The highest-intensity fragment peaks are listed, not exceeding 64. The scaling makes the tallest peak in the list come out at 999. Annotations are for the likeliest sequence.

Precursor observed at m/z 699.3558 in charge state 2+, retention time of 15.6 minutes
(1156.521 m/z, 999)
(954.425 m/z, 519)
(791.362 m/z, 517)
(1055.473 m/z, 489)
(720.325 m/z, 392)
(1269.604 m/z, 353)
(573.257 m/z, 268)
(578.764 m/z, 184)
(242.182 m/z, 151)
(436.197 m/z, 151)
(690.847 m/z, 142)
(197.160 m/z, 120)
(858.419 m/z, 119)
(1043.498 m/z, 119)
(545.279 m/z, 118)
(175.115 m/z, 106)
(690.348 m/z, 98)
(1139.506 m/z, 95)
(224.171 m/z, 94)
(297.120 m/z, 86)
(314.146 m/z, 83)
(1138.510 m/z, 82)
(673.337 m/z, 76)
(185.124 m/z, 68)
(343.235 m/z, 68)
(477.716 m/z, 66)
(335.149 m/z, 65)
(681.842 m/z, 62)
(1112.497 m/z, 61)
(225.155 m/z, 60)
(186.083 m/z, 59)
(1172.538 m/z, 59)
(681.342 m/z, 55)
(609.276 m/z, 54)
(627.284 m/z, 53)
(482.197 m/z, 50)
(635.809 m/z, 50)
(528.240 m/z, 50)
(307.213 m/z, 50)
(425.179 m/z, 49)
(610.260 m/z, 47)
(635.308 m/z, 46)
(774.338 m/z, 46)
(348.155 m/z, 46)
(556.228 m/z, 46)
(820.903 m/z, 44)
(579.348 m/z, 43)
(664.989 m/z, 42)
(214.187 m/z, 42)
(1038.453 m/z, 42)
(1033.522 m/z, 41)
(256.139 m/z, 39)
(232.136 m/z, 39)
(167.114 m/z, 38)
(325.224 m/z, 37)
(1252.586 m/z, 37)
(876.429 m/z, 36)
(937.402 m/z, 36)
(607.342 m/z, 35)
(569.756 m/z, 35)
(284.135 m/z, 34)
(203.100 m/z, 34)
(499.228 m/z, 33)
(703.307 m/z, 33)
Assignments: 335.149 = y2, 436.197 = y3, 573.257 = y4, 720.325 = y5, 791.362 = y6, 954.425 = y7, 477.716 = y7 2+, 1055.473 = y8, 528.240 = y8 2+, 1156.521 = y9, 578.764 = y9 2+, 1269.604 = y10, 635.308 = y10 2+, 343.235 = b3, 607.342 = b5, 556.228 = y4-NH3, 774.338 = y6-NH3, 937.402 = y7-NH3, 1038.453 = y8-NH3, 1138.510 = y9-H2O, 569.756 = y9-H2O 2+, 1252.586 = y10-NH3, 325.224 = b3-H2O, 579.348 = a5, 690.348 = p-H2O 2+, 690.847 = p-NH3 2+, 635.809 = y10 2+ isotope, 1139.506 = y9-H2O isotope
Putative peptide: KLTTYAFHTC(+57.02)R (confidence 99%)
Precursor mass error: +3.5 ppm; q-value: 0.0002; Precursor neutral mass: 1396.697 Da; Residues the ladder does not order: C10-R11

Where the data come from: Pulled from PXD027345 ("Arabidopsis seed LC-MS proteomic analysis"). Species sampled: Arabidopsis thaliana. Conditions of this sample: strain: Columbia-0; material: germinating seeds; genotype: wild type; extract: total protein, chloroform/methanol precipitation, tryptic digest. The sample was digested using trypsin. The instrument was Q Exactive HF, and the fragmentation method was HCD.